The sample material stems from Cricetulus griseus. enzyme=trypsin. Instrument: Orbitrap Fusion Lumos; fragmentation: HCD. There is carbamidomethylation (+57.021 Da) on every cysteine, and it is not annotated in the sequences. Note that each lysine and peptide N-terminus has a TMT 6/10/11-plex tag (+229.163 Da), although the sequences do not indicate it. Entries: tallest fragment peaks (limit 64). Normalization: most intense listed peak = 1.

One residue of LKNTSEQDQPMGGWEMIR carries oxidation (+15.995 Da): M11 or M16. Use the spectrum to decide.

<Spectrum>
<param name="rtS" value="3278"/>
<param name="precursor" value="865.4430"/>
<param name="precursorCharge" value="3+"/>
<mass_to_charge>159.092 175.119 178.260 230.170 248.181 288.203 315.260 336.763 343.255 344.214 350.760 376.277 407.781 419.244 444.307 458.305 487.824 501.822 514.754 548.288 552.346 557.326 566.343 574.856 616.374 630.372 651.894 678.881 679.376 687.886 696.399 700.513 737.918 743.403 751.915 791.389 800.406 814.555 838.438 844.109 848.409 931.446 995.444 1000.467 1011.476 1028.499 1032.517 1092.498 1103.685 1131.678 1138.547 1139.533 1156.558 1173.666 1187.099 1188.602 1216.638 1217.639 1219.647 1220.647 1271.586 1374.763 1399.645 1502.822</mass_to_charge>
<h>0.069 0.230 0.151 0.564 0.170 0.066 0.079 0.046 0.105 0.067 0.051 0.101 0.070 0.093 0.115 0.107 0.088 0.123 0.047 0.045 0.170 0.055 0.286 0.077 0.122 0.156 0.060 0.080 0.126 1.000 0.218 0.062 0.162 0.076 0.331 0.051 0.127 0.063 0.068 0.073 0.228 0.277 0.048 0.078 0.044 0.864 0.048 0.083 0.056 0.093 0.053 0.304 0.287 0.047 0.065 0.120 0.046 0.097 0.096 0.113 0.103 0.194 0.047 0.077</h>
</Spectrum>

The modified residue is M11: LKNTSEQDQPM(+15.99)GGWEMIR. On the basis of y3 at 419.244, y6 at 791.389 and y7 at 848.409, the site that fits is M11, not M16.

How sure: firm, 99%
Annotated peaks: 159.092 = imm W, 175.119 = y1, 230.170 = tag ion, 288.203 = y2, 315.260 = a1, 343.255 = b1, 350.760 = b2 2+, 407.781 = b3 2+, 419.244 = y3, 458.305 = b4 2+, 501.822 = b5 2+, 548.288 = y4, 566.343 = b6 2+, 630.372 = b7 2+, 678.881 = b8-H2O 2+, 679.376 = b8-NH3 2+, 687.886 = b8 2+, 700.513 = b2, 743.403 = b9-NH3 2+, 751.915 = b9 2+, 791.389 = y6, 814.555 = b3, 844.109 = prec-CH4SO 3+, 848.409 = y7, 931.446 = y8-CH4SO, 995.444 = y8, 1028.499 = y9-CH4SO, 1092.498 = y9, 1103.685 = a6, 1131.678 = b6, 1156.558 = y10-CH4SO, 1271.586 = y11-CH4SO, 1374.763 = b8, 1399.645 = y12-CH4SO, 1502.822 = b9